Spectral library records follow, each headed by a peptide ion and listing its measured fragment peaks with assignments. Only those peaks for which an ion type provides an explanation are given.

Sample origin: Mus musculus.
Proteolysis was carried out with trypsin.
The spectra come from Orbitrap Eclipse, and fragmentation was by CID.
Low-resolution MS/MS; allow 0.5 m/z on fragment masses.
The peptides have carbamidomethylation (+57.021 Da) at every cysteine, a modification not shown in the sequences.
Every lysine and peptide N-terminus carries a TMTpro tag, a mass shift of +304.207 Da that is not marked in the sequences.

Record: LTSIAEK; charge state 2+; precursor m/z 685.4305
390.33  140 [a1]
418.28  764 [b1]
451.36  660 [y1]
519.20  134 [b2]
562.24  92 [y2-H2O]
580.17  464 [y2]
606.19  202 [b3]
651.39  629 [y3]
652.46  80 [y3 13C]
676.28  404 [precursor-H2O²⁺]
701.44  209 [b4-H2O]
719.29  328 [b4]
720.11  87 [b4 13C]
764.26  193 [y4]
790.65  316 [b5]
851.45  273 [y5]
852.29  109 [y5 13C]
919.48  449 [b6]
952.48  999 [y6]
953.68  121 [y6 13C]
Estimated confidence: almost certain, 98%

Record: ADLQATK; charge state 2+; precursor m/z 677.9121
376.23  203 [b1]
451.39  542 [y1]
473.00  140 [b2-H2O]
491.18  642 [b2]
492.29  103 [b2 13C]
552.22  121 [y2]
623.31  288 [y3]
668.67  360 [precursor-H2O²⁺]
751.39  187 [y4]
803.51  344 [b5]
847.37  123 [y5-NH3]
864.36  999 [y5]
865.22  109 [y5 13C]
904.37  296 [b6]
979.55  143 [y6]
Estimated confidence: almost certain, 99%

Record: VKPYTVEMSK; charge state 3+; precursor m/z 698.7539
418.78  502 [b2²⁺]
451.28  999 [y1]
538.32  275 [y2]
548.90  266 [b4²⁺]
581.64  222 [y7²⁺]
599.27  399 [b5²⁺]
648.79  507 [b6²⁺]
669.40  476 [y3]
713.49  996 [b7²⁺]
778.91  355 [b8²⁺]
798.28  662 [y4]
822.71  392 [b9²⁺]
846.15  450 [y9²⁺]
897.49  373 [y5]
1258.53  248 [y8]
Estimated confidence: almost certain, 99%